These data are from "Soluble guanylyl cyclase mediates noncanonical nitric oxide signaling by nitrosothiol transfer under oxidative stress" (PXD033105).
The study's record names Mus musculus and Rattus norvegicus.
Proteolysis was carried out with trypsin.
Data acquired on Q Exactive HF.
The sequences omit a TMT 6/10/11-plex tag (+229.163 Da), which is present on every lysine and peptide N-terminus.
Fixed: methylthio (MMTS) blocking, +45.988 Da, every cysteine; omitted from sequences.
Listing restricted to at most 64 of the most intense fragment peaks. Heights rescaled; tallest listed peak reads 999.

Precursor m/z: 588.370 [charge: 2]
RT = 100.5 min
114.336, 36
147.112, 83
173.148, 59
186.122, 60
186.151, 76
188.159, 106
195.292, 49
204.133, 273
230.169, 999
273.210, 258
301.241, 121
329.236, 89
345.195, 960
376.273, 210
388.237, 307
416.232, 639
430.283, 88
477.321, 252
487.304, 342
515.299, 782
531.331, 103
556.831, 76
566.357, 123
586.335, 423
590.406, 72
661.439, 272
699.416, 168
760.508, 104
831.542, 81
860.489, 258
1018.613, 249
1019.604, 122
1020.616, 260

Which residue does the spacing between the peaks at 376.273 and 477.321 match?
Between the peaks lies a gap of 101.048, matching threonine (T), for which the residue mass is 101.048.

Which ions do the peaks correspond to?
{"376.273": "y1 +K", "477.321": "y2 +T", "590.406": "y3 +I", "661.439": "y4 +A", "760.508": "y5 +V", "831.542": "y6 +A", "345.195": "b1 +D", "416.232": "b2 +A", "515.299": "b3 +V", "586.335": "b4 +A", "699.416": "b5 +I", "388.237": "a2", "487.304": "a3", "230.169": "whole tag"}

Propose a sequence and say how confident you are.
DAVAITK, 99%

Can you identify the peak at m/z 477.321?
The annotation at m/z 477.321 is y2, which stands for the last 2 residues (TK), charge 1+.

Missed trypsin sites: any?
None present.

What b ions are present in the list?
b1, b2, b3, b4 and b5.